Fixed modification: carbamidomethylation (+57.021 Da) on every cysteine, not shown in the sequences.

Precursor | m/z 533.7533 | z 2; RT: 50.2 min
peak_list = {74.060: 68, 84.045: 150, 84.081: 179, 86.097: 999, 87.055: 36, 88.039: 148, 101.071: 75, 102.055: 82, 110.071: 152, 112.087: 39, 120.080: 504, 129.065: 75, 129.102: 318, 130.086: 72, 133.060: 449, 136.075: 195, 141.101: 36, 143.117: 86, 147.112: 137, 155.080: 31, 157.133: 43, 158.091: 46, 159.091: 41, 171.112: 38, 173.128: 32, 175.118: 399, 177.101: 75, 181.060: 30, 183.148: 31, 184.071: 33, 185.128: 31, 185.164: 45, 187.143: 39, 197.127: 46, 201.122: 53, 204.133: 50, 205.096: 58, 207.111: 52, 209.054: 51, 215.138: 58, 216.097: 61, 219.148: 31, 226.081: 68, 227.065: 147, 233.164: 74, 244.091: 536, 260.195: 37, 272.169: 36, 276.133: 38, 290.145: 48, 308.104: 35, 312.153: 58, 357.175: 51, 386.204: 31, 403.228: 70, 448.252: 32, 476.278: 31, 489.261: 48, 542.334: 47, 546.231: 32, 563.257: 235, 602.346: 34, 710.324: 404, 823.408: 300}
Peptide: DQLFCLDR
Certainty: very strong, 99%
PTMs: only the fixed ones | Calculated mass: 1065.4913 Da | Mass error: +0.7 ppm | Observed mass: 1065.492 Da
Peak annotations:
86.10: L/I immonium
244.09: b2
120.08: F immonium
710.32: y5
175.12: y1
823.41: y6
563.26: y4
84.05: Q-NH3 immonium
88.04: a1
227.07: b2-NH3
101.07: Q immonium
403.23: y3
226.08: b2-H2O
216.10: a2
357.18: b3
290.15: y2
158.09: y1-NH3
112.09: R-NH3 immonium
308.10: int FC
546.23: y4-NH3
386.20: y3-NH3

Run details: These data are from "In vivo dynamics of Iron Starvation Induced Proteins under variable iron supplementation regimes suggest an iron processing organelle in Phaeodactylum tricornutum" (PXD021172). Origin (species): Phaeodactylum tricornutum. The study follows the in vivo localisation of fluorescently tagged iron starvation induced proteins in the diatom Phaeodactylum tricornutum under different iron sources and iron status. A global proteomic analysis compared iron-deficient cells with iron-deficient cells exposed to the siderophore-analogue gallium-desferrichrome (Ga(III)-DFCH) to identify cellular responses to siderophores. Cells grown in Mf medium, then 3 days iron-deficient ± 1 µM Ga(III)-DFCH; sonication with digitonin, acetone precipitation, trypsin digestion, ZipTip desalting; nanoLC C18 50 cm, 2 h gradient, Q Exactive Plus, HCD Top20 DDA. The digesting enzyme was trypsin. MS used: Q Exactive Plus.